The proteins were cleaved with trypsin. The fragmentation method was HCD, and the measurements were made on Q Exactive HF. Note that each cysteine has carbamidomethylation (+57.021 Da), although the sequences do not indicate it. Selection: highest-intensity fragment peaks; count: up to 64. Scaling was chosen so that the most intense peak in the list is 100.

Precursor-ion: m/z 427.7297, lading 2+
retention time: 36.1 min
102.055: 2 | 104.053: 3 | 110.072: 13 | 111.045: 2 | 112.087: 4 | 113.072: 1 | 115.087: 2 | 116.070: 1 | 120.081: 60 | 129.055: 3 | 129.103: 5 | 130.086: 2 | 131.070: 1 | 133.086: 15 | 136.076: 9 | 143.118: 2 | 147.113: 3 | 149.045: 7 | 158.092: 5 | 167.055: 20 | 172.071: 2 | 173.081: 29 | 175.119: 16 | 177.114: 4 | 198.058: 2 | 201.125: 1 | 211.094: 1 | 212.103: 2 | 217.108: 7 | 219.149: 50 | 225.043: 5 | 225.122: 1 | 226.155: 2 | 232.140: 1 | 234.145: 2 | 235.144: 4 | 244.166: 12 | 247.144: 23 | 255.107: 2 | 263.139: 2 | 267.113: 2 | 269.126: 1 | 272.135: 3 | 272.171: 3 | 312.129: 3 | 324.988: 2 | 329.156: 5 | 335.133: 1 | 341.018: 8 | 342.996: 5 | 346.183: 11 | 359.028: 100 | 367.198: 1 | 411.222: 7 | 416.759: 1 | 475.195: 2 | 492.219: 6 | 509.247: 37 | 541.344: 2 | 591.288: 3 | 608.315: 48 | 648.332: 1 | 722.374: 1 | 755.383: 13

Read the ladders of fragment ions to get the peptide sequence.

Converting the precursor at m/z 427.7297 (2+) to neutral mass gives 853.445 Da.

y ladder (C-terminus first), start = water + proton (19.018):
y1 175.119: +156.101 = R
y3 346.183: +171.064 = possibly G + N (order not shown)
y4 509.247: +163.064 = Y
y5 608.315: +99.068 = V
y6 755.383: +147.068 = F
Delta (MH+ - last y): 99.07 = V

Combined: VFVY<gap 171.064>R. These steps give only the mass of each gap.

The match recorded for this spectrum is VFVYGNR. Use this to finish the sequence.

171.064: GN, 171.064 by calculation
The whole peptide comes to 853.445 Da, against 853.445 measured.

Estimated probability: 0.99
Fragment ions: 112.087 = immonium R-17, 120.081 = immonium F, 136.076 = immonium Y, 158.092 = y1-17, 172.071 = internal GN, 175.119 = y1, 219.149 = a2, 235.144 = internal VY-28, 247.144 = b2, 263.139 = internal VY, 272.135 = y2-17, 329.156 = y3-17, 335.133 = internal YGN, 346.183 = y3, 492.219 = y4-17, 509.247 = y4, 591.288 = y5-17, 608.315 = y5, 755.383 = y6